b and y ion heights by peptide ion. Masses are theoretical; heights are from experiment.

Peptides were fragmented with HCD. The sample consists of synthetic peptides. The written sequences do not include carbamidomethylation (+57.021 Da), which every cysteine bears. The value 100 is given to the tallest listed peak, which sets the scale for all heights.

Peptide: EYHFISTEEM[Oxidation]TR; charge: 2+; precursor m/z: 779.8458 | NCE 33
[175.119, 36] "y1"
[276.167, 4] "y2"
[430.172, 100] "b3"
[552.245, 5] "y4"
[577.241, 33] "b4"
[633.793, 27] "y10^2"
[681.287, 4] "y5"
[690.325, 6] "b5"
[782.335, 12] "y6"
[869.367, 54] "y7"
[982.451, 62] "y8"
[1129.519, 59] "y9"
[1266.578, 4] "y10"

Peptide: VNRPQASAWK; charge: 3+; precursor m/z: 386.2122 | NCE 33
[147.113, 100] "y1"
[214.119, 5] "b2"
[298.169, 4] "b5^2"
[333.192, 45] "y2"
[370.220, 13] "b3"
[394.208, 4] "y7^2"
[404.229, 22] "y3"
[467.272, 9] "b4"
[472.259, 10] "y8^2"
[491.261, 19] "y4"
[529.281, 51] "y9^2"
[562.298, 14] "y5"
[595.331, 6] "b5"
[787.410, 16] "y7"

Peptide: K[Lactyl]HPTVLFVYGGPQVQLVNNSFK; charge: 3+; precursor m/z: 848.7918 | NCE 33
[147.113, 27] "y1"
[294.181, 17] "y2"
[318.179, 8] "b5^2"
[338.182, 73] "b2"
[381.213, 13] "y3"
[411.229, 6] "y7^2"
[435.235, 6] "b3"
[448.255, 12] "b7^2"
[495.256, 20] "y4"
[497.790, 8] "b8^2"
[536.283, 7] "b4"
[609.299, 64] "y5"
[635.351, 26] "b5"
[637.349, 28] "y11^2"
[708.367, 52] "y6"
[748.435, 56] "b6"
[798.433, 7] "b14^2"
[821.452, 60] "y7"
[895.504, 100] "b7"
[949.510, 82] "y8"
[994.572, 96] "b8"
[1048.579, 59] "y9"
[1157.635, 31] "b9"
[1176.637, 10] "y10"
[1214.657, 24] "b10"
[1271.678, 62] "b11"
[1273.690, 53] "y11"
[1330.711, 12] "y12"
[1387.733, 25] "y13"
[1550.796, 14] "y14"

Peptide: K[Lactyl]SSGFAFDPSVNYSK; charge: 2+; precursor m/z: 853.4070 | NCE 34
[147.113, 11] "y1"
[234.145, 14] "y2"
[288.155, 20] "b2"
[375.187, 14] "b3"
[397.208, 11] "y3"
[432.209, 4] "b4"
[511.251, 31] "y4"
[579.277, 3] "b5"
[610.320, 8] "y5"
[650.314, 3] "b6"
[697.352, 5] "y6"
[794.404, 100] "y7"
[909.431, 17] "y8"
[912.410, 2] "b8"
[1056.500, 20] "y9"
[1127.537, 17] "y10"
[1274.605, 4] "y11"
[1331.627, 5] "y12"
[1418.659, 9] "y13"
[1505.691, 6] "y14"

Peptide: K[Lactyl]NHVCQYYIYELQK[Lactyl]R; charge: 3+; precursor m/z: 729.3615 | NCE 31
[175.119, 43] "y1"
[276.150, 9] "b4^2"
[308.692, 6] "y4^2"
[315.166, 1] "b2"
[373.214, 14] "y5^2"
[375.235, 30] "y2"
[452.225, 6] "b3"
[454.745, 4] "y6^2"
[501.727, 3] "b7^2"
[503.294, 24] "y3"
[551.294, 12] "b4"
[592.819, 2] "y8^2"
[616.378, 44] "y4"
[639.800, 3] "b9^2"
[745.420, 46] "y5"
[867.930, 3] "y12^2"
[908.484, 100] "y6"
[1021.568, 31] "y7"
[1184.631, 12] "y8"
[1347.694, 2] "y9"

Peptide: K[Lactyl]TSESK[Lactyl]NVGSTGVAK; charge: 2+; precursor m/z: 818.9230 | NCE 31
[147.113, 21] "y1"
[218.150, 16] "y2"
[302.171, 19] "b2"
[317.218, 5] "y3"
[374.240, 15] "y4"
[389.203, 29] "b3"
[475.287, 17] "y5"
[518.246, 3] "b4"
[605.278, 3] "b5"
[619.341, 100] "y7"
[718.409, 22] "y8"
[718.865, 5] "y14^2"
[832.452, 10] "y9"
[919.437, 2] "b7"
[1032.568, 5] "y10"
[1119.600, 44] "y11"
[1248.643, 4] "y12"
[1263.606, 5] "b11"
[1335.675, 34] "y13"
[1436.723, 4] "y14"

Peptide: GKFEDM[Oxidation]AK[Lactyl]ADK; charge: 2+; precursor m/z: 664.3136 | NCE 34
[147.113, 32] "y1"
[186.124, 100] "b2"
[262.140, 22] "y2"
[333.177, 24] "y3"
[333.192, 26] "b3"
[462.235, 11] "b4"
[533.293, 22] "y4"
[577.262, 21] "b5"
[604.330, 22] "y5"
[635.803, 12] "y10^2"
[751.365, 30] "y6"
[795.334, 5] "b7"
[866.392, 34] "y7"
[995.435, 50] "y8"
[995.450, 50] "b8"
[1066.487, 5] "b9"
[1142.503, 73] "y9"
[1181.514, 5] "b10"

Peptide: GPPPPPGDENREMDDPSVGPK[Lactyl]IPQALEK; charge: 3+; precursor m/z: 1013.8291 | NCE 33
[147.113, 13] "y1"
[155.081, 100] "b2"
[252.134, 40] "b3"
[349.187, 18] "b4"
[460.277, 9] "y4"
[685.388, 81] "y6"
[1152.662, 19] "y10"
[1346.150, 23] "y24^2"
[1394.677, 40] "y25^2"
[1435.816, 69] "y13"
[1443.203, 24] "y26^2"

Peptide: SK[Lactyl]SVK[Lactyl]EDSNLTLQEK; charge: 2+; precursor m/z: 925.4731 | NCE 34
[147.113, 9] "y1"
[276.155, 15] "y2"
[288.155, 100] "b2"
[375.187, 71] "b3"
[404.214, 19] "y3"
[474.256, 4] "b4"
[517.298, 37] "y4"
[618.346, 42] "y5"
[674.372, 3] "b5"
[688.849, 3] "y11^2"
[731.430, 13] "y6"
[845.473, 12] "y7"
[932.505, 27] "y8"
[1047.532, 41] "y9"
[1176.574, 70] "y10"
[1376.690, 64] "y11"
[1475.759, 20] "y12"
[1562.791, 46] "y13"

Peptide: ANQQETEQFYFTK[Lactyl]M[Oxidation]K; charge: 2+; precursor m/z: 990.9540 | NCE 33
[147.113, 79] "y1"
[186.087, 62] "b2"
[294.148, 69] "y2"
[314.146, 63] "b3"
[442.204, 25] "b4"
[494.264, 76] "y3"
[571.247, 38] "b5"
[595.312, 100] "y4"
[742.380, 83] "y5"
[905.444, 70] "y6"
[1052.512, 70] "y7"
[1180.571, 52] "y8"
[1309.613, 46] "y9"
[1410.661, 35] "y10"

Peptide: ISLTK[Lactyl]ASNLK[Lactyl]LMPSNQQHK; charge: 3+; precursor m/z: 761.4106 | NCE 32
[147.113, 24] "y1"
[201.123, 29] "b2"
[308.189, 1] "b5^2"
[314.207, 41] "b3"
[327.670, 1] "y5^2"
[412.230, 3] "y3"
[415.255, 11] "b4"
[419.712, 32] "y7^2"
[485.232, 20] "y8^2"
[500.787, 4] "b9^2"
[600.845, 1] "b10^2"
[615.371, 2] "b5"
[641.832, 2] "y10^2"
[654.332, 1] "y5"
[686.408, 1] "b6"
[741.364, 11] "y6"
[773.440, 1] "b7"
[798.912, 3] "y13^2"
[838.417, 100] "y7"
[887.483, 10] "b8"
[934.488, 9] "y15^2"
[936.001, 1] "b16^2"
[969.457, 38] "y8"
[985.012, 10] "y16^2"
[1000.567, 20] "b9"
[1041.554, 2] "y17^2"
[1068.560, 6] "b18^2"
[1082.541, 52] "y9"
[1085.070, 7] "y18^2"
[1200.683, 2] "b10"
[1282.657, 5] "y10"
[1313.767, 1] "b11"
[1509.784, 1] "y12"
[1667.853, 2] "y14"